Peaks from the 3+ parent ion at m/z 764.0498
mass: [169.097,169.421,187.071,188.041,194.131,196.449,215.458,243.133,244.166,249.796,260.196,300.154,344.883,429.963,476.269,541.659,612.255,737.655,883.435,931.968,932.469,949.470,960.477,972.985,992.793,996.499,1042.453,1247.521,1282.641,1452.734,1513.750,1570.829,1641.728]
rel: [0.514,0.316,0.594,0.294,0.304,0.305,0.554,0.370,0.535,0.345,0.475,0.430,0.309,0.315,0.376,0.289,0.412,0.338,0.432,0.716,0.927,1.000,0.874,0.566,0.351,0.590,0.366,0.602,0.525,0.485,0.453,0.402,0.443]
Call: GEIAGPPDTPYEGGRYQLEIK
Est. probability: 90%
Chemical formula: C102H156N26O34
Monoisotopic mass: 2289.1277 Da
Error: -0.1 ppm
Matched intensity: 31%
Cleavages seen: 7 of 20
From protein: Ubiquitin-conjugating enzyme E2 K (UBE2K, A0A671TG18)
Organism: Sparus aurata
Observed mass: 2289.128 Da
Assigned peaks:
| m/z | ion |
|---|---|
| 260.196 | y2 |
| 1452.734 | y12 |
| 883.435 | y15++ |
| 931.968 | y16++ |
| 960.477 | y17++ |
| 187.071 | b2 |
| 300.154 | b3 |
| 932.469 | y16++ isotope |

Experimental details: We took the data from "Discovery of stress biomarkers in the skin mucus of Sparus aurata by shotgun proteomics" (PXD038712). This sample is of Sparus aurata origin. Conditions of this sample: material: skin mucus; treatment: hypoxia. Protease used: trypsin. Spectra were acquired on Q Exactive.